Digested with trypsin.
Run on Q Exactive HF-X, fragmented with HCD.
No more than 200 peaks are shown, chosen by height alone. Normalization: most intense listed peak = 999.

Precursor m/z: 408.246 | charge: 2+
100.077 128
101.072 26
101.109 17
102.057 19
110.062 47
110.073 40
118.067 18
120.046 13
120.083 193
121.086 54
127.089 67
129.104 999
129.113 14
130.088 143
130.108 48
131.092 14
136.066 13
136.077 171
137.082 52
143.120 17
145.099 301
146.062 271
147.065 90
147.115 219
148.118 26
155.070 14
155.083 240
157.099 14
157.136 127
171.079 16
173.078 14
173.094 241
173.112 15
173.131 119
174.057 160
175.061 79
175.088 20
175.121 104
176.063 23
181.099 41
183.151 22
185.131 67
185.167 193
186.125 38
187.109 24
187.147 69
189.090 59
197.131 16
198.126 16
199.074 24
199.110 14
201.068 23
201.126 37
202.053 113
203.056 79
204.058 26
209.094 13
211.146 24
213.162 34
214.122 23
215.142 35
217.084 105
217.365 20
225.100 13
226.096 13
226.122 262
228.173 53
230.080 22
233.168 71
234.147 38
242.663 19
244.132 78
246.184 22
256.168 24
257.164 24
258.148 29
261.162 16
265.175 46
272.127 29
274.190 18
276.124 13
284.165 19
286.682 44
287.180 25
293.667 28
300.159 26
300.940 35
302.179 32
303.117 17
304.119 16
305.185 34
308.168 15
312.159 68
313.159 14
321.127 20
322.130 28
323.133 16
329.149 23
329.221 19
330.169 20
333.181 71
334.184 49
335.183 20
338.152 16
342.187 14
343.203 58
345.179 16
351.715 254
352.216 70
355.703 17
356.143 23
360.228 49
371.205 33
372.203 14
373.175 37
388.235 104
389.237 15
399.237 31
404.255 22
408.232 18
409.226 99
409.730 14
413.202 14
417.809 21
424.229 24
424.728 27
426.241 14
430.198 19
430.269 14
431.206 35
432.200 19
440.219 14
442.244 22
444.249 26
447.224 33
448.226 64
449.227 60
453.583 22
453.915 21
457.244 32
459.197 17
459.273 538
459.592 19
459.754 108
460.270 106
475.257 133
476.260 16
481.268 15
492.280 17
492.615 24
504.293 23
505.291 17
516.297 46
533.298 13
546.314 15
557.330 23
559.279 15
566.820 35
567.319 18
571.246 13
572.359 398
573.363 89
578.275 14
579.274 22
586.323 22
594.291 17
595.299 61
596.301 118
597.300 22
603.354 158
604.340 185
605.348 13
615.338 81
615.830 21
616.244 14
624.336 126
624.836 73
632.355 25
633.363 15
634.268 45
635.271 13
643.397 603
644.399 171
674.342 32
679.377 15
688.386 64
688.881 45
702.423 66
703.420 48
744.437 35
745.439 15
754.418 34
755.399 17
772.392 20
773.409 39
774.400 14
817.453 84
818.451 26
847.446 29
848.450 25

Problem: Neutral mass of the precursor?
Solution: Applying (m/z − 1.00728) × 2 yields 814.477 Da.

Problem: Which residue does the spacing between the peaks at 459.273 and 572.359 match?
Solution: The gap comes to 113.086. The residue that fits is leucine or isoleucine (L/I), residue mass 113.084.

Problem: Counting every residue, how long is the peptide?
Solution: Peptide length = 8 residues.

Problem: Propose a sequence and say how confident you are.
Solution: ATALANVR - very strong

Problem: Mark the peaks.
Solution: 643.397 y(6), 459.273 y(4), 572.359 y(5), 145.099 a(2), 226.122 b(3)-H2O, 173.094 b(2), 155.083 b(2)-H2O, 644.399 y(6) iso1, 388.235 y(3), 175.121 y(1), 573.363 y(5) iso1, 244.132 b(3), 286.682 y(5)^2, 371.205 y(3)-NH3, 399.237 precursor-H2O^2, 256.168 internal ALA, 257.164 y(2)-NH3, 442.244 y(4)-NH3, 274.190 y(2), 389.237 y(3) iso1, 129.113 imm R

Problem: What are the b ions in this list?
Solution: b2 and b3.